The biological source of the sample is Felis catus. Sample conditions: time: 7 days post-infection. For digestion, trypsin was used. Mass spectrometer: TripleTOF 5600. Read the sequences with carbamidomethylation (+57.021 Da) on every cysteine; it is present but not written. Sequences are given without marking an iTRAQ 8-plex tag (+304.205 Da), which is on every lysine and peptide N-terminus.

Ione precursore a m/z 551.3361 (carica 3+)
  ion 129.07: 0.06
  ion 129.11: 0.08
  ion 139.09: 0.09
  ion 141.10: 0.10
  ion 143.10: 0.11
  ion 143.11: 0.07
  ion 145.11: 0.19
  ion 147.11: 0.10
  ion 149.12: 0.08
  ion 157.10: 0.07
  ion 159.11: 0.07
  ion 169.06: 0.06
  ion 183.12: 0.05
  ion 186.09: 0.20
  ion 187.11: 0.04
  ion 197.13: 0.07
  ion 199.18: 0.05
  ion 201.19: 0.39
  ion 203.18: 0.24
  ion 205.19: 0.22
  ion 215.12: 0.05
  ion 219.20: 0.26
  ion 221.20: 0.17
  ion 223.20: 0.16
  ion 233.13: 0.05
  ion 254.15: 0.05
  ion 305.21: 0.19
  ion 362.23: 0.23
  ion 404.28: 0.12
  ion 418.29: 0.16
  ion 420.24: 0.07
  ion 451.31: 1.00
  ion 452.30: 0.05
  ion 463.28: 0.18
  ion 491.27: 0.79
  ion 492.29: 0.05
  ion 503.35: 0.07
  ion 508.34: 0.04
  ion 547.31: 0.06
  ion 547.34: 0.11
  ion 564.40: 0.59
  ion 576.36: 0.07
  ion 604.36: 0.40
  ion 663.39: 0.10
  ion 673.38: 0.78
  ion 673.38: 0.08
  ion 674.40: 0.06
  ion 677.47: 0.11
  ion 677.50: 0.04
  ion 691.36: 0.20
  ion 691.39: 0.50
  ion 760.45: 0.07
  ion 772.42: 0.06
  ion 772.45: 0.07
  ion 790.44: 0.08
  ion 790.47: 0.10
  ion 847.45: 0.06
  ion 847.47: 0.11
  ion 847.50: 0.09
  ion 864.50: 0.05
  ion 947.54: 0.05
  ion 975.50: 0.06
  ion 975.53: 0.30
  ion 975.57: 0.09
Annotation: {"internal SV": 187.11, "cleaved tag": 305.21, "b1": 362.23, "y1": 451.31, "a2": 463.28, "b2": 491.27, "y2": 564.40, "a3": 576.36, "b3": 604.36, "a4": 663.39, "b4-H2O": 673.38, "y3": 677.50, "b4": 691.39, "b5-H2O": 772.45, "b5": 790.47, "b6": 847.47, "a7": 947.54, "b7": 975.53}
Call: GELSVGQLLK
Confidence: 90%
Modifications: only the fixed ones | Error: -16.0 ppm | Intensity explained: 47% | Cleavages seen: 9 of 9 | Species: Felis catus | Precursor neutral mass: 1650.986 Da